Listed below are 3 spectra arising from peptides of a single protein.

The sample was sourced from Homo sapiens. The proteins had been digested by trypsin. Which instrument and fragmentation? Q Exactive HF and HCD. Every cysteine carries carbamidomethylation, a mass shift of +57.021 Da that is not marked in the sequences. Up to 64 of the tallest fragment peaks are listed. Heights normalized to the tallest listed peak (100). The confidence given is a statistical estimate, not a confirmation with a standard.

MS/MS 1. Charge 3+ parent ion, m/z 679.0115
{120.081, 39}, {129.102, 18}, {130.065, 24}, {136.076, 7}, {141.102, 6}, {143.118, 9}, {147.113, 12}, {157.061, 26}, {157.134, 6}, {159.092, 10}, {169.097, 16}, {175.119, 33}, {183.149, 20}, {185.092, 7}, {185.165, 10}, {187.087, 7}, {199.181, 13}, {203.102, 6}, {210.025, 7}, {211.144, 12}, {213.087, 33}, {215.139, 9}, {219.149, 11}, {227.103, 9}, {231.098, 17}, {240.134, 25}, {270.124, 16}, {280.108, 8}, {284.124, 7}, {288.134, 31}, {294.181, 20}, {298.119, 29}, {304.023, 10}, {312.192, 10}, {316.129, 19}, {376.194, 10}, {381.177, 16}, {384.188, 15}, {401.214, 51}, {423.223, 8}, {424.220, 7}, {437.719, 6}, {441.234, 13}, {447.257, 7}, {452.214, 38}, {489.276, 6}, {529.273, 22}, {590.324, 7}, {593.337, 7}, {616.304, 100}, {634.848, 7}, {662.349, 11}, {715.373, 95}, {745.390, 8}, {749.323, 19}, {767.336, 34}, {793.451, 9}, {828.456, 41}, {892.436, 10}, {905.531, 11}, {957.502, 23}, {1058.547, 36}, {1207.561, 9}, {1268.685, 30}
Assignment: EWPDPAAPITEIVSQPER
Conf.: near certain, 99%
Matched peaks: [(175.119, "y1"), (401.214, "y3"), (529.273, "y4"), (616.304, "y5"), (715.373, "y6"), (828.456, "y7"), (957.502, "y8"), (1058.547, "y9"), (1268.685, "y11"), (634.848, "y11^2+"), (316.129, "b2"), (767.336, "b7"), (1207.561, "b11"), (384.188, "y3-NH3"), (298.119, "b2-H2O"), (749.323, "b7-H2O"), (288.134, "a2"), (141.102, "internal-PA-CO"), (169.097, "internal-PA"), (183.149, "internal-PI-CO"), (185.092, "internal-PD-CO"), (203.102, "internal-TE-CO"), (211.144, "internal-PI"), (213.087, "internal-PD"), (215.139, "internal-IT"), (227.103, "internal-PE"), (231.098, "internal-TE"), (240.134, "internal-PAA"), (284.124, "internal-DPA"), (294.181, "internal-PIT-H2O"), (312.192, "internal-PIT"), (381.177, "internal-PDPA"), (441.234, "internal-PITE"), (452.214, "internal-PDPAA"), (159.092, "W immonium")]

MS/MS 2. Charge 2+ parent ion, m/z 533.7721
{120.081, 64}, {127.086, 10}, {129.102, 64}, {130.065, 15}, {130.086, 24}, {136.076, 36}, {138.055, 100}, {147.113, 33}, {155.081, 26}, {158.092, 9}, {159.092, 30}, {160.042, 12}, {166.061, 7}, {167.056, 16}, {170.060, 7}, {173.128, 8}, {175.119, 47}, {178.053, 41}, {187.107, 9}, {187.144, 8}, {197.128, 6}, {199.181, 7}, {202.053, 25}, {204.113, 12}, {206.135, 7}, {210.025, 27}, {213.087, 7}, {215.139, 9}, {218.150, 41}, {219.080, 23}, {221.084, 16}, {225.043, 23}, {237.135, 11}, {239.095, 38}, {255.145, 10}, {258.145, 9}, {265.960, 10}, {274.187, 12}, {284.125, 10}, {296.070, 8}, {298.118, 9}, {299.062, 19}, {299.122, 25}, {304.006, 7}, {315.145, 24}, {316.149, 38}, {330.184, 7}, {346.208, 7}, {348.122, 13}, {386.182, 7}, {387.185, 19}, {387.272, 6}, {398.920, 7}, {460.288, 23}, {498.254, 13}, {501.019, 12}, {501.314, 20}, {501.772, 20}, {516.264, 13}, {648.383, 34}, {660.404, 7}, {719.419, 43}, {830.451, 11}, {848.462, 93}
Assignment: AM(+15.99)EAFNLVR
Conf.: near certain, 99%
Matched peaks: [(175.119, "y1"), (274.187, "y2"), (387.272, "y3"), (501.314, "y4"), (648.383, "y5"), (719.419, "y6"), (848.462, "y7"), (498.254, "y8^2+"), (219.080, "b2"), (348.122, "b3"), (158.092, "y1-NH3"), (830.451, "y7-H2O"), (155.081, "b2-CH4SO"), (284.125, "b3-CH4SO"), (501.772, "p-CH4SO^2+"), (120.081, "F immonium")]

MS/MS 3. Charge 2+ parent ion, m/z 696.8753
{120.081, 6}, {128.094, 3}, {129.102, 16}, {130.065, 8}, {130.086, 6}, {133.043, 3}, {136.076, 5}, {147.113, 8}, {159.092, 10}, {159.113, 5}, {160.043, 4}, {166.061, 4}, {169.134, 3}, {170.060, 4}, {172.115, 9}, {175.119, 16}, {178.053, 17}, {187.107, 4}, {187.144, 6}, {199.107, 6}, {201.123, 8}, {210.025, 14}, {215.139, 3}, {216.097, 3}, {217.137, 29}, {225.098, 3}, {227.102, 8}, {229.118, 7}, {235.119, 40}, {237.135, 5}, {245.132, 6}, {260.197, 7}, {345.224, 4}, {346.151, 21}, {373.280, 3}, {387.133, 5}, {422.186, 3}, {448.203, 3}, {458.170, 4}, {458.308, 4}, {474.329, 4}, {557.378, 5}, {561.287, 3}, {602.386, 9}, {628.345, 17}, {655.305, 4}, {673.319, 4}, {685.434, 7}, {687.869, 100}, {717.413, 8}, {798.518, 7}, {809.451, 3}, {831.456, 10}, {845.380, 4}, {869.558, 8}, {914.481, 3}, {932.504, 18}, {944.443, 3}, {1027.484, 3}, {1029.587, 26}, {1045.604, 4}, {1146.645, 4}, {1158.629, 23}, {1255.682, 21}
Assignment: HPECALQVLGLR
Conf.: near certain, 99%
Matched peaks: [(175.119, "y1"), (345.224, "y3"), (458.308, "y4"), (557.378, "y5"), (685.434, "y6"), (798.518, "y7"), (869.558, "y8"), (1029.587, "y9"), (1158.629, "y10"), (1255.682, "y11"), (628.345, "y11^2+"), (235.119, "b2"), (346.151, "b3-H2O"), (687.869, "p-H2O^2+"), (199.107, "internal-PE-CO"), (227.102, "internal-PE"), (387.133, "internal-PEC"), (458.170, "internal-PECA"), (133.043, "C(cam) immonium")]
Another precursor seems to contribute: MIQDGKGDVTITNDGATILK, charge 3, m/z 697.37; its peaks: y1 147.113, b2 245.132, y2 260.197, y3 373.280, y4 474.329, y6 602.386, y7 717.413, y8 831.456, b8 845.380, y9 932.504, b9 944.443

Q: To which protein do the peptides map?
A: NACHT, LRR and PYD domains-containing protein 4 (NLRP4, Q96MN2).

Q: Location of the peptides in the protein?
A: EWPDPAAPITEIVSQPER (208-225), AMEAFNLVR (321-329), HPECALQVLGLR (947-958).

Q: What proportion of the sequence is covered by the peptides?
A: Coverage 4% (39/994 residues).